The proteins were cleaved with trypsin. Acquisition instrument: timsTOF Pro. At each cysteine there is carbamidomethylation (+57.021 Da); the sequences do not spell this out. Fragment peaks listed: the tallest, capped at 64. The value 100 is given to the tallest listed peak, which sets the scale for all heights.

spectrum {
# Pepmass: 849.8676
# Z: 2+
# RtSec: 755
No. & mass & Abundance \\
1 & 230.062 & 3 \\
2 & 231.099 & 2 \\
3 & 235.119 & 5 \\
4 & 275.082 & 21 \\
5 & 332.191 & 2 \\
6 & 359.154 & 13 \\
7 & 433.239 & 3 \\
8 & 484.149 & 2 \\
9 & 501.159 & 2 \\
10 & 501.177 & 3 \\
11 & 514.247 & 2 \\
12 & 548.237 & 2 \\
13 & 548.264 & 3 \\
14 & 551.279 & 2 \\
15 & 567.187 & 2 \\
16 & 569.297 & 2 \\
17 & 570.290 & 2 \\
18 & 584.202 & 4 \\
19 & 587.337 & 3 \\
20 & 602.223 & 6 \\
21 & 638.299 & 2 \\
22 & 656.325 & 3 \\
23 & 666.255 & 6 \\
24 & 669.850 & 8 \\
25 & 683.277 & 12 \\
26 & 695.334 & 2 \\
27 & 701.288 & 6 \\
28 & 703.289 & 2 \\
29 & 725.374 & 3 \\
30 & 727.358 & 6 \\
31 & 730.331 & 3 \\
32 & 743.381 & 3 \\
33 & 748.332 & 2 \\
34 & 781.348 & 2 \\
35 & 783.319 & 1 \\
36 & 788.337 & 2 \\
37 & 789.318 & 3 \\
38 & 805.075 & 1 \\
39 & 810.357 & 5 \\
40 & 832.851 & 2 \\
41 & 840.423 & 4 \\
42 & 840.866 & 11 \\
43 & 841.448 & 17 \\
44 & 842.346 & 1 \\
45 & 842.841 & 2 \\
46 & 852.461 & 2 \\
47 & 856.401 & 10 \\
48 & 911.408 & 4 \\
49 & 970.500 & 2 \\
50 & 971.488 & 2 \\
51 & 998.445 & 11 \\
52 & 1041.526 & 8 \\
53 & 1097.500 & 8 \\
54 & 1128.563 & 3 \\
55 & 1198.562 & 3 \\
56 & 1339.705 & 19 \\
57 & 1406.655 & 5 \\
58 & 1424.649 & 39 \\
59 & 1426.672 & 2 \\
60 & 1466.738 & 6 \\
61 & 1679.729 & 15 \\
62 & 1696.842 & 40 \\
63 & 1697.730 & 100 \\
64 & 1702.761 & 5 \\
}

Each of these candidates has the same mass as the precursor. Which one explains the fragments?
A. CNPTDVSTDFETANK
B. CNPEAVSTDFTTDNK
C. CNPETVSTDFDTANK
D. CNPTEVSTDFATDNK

Option C.

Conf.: near certain, 99%
Fragment ions:
275.082 b2
332.191 y3
433.239 y4
484.149 b4-NH3
501.177 b4
514.247 int(PETVS)
548.264 y5
584.202 b5-H2O
602.223 b5
683.277 b6-H2O
695.334 y6
701.288 b6
788.337 b7
810.357 y7
840.866 p-H2O 2+
911.408 y8
998.445 y9
1097.500 y10
1198.562 y11
1406.655 y13-H2O
1424.649 y13